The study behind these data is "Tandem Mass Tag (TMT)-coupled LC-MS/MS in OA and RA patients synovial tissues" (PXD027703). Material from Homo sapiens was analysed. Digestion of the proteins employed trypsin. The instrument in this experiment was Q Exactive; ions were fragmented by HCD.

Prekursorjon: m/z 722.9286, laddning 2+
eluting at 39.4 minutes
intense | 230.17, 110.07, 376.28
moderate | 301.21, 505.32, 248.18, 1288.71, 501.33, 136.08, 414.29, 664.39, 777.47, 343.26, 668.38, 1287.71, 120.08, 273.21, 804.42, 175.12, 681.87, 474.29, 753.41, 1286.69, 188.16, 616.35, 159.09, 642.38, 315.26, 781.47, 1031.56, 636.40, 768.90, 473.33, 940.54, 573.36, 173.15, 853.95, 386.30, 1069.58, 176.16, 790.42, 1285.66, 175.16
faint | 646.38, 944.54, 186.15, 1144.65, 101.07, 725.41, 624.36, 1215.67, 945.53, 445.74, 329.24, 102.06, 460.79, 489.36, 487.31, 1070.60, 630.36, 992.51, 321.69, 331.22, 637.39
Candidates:
* [+229.1629]-ALSYLYEK[+229.1629] - secure
Cleavages seen: 7 of 7 | Protein match: Kynurenine--oxoglutarate transaminase 3 (KYAT3, Q6YP21) | Protein positions: 109-116 | Species: Homo sapiens | Stretches of unproven order: none
Peak assignments:
ion	m/z
immonium E	102.06
immonium Y	136.08
cleaved tag	230.17
a1	273.21
b1	301.21
y1	376.28
a2	386.30
b2	414.29
a3	473.33
y2-H2O	487.31
b3	501.33
y2	505.32
a4	636.40
b4-H2O	646.38
b4	664.39
y3	668.38
b5	777.47
y4	781.47
b6	940.54
y5	944.54
y6	1031.56
b7	1069.58
y7	1144.65